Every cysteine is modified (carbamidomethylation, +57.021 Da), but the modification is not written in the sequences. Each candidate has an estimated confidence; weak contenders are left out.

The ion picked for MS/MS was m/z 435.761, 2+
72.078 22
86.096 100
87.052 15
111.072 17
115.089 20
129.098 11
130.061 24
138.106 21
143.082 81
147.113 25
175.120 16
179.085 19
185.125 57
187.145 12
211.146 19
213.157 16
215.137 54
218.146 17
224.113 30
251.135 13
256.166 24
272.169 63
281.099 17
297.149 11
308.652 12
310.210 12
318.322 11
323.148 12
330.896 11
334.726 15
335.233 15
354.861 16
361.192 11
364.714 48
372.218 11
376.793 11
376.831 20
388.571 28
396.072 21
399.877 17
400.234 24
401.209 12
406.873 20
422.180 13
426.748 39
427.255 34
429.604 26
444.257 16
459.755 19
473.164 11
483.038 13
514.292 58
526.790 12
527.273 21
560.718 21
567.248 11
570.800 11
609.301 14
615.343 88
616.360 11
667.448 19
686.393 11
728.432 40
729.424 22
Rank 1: not identified

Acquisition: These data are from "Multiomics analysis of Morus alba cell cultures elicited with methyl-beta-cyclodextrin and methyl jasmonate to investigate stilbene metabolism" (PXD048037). Sample origin: Morus alba. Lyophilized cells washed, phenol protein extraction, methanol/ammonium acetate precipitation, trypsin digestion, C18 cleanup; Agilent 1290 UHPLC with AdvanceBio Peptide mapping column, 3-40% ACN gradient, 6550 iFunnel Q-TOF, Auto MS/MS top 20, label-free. Sample details: material: suspension culture cells; extract: total protein, phenol extraction, tryptic digest; time: 24 h. Digested with trypsin. Which instrument and fragmentation? 6550 iFunnel Q-TOF LC/MS and CID.